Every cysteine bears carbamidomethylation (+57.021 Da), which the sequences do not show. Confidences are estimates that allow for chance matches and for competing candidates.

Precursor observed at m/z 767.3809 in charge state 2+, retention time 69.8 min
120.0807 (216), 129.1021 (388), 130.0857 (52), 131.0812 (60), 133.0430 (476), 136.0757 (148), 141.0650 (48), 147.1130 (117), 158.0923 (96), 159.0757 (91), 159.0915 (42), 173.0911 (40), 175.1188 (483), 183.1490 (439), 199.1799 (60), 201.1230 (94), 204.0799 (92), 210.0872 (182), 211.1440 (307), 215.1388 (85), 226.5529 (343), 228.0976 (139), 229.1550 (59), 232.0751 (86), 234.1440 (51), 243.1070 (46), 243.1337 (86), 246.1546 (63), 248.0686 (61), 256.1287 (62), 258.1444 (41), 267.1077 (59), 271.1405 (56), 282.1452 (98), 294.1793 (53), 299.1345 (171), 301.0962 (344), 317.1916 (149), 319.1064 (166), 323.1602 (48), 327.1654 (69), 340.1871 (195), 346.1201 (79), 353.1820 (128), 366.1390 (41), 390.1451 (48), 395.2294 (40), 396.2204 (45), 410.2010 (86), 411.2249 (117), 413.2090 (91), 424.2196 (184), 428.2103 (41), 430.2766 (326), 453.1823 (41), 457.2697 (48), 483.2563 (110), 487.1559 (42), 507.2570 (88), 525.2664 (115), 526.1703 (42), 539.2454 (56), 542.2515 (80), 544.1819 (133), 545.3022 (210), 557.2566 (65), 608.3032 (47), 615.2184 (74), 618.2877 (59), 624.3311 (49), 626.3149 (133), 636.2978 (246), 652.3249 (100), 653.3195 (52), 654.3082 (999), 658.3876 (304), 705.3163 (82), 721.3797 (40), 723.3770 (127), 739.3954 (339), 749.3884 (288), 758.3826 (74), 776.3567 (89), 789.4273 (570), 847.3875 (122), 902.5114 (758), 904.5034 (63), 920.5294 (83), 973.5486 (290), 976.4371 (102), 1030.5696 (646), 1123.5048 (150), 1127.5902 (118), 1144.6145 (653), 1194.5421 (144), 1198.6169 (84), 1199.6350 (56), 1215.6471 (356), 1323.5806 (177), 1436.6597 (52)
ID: ASCANGALMLDIAAR
Confidence: 0.99
Chemical formula: C62H108N20O21S2; Calculated mass: 1532.7439 Da; Precursor mass error: +2.2 ppm; Intensity explained: 43%; Protein match: 3-oxoacyl-(Acyl-carrier-protein) synthase III (Ferpe_0636, H9UB72); Protein's organism: Fervidobacterium pennivorans; Neutral mass: 1532.747 Da; Order not fixed by the main ion series: A1-S2
Annotation:
| m/z | ion |
|---|---|
| 131.0812 | a2 |
| 133.0430 | immonium C(cam) |
| 141.0650 | b2-H2O |
| 158.0923 | y1-NH3 |
| 159.0757 | b2 |
| 175.1188 | y1 |
| 243.1070 | int(ANG) |
| 246.1546 | y2 |
| 301.0962 | b3-H2O |
| 317.1916 | y3 |
| 319.1064 | b3 |
| 346.1201 | int(CAN) |
| 390.1451 | b4 |
| 430.2766 | y4 |
| 487.1559 | b5-NH3 |
| 544.1819 | b6-NH3 |
| 545.3022 | y5 |
| 615.2184 | b7-NH3 |
| 658.3876 | y6 |
| 789.4273 | y7 |
| 902.5114 | y8 |
| 973.5486 | y9 |
| 1030.5696 | y10 |
| 1127.5902 | y11-NH3 |
| 1144.6145 | y11 |
| 1198.6169 | y12-NH3 |
| 1215.6471 | y12 |

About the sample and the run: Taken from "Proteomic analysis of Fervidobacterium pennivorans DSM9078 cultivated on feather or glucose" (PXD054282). The sample under study is from Fervidobacterium pennivorans DSM 9078. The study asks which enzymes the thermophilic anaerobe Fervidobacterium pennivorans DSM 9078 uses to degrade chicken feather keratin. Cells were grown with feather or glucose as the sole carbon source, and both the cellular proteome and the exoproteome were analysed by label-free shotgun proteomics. Protein cleavage by trypsin. Which instrument? Orbitrap Exploris 480.